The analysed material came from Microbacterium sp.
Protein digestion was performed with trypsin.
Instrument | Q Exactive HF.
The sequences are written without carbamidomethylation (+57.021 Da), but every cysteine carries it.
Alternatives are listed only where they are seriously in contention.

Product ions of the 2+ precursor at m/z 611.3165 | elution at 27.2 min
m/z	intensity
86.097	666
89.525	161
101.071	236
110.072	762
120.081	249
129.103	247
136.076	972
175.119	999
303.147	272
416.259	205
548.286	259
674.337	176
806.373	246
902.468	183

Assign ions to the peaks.
175.119 [y1], 136.076 [imm(Y)], 86.097 [imm(L/I)], 303.147 [b2-NH3], 548.286 [b4], 806.373 [b6], 101.071 [imm(Q)], 416.259 [y3], 902.468 [y7], 674.337 [y5]

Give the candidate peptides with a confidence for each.
  YRIDEELQR [0.99]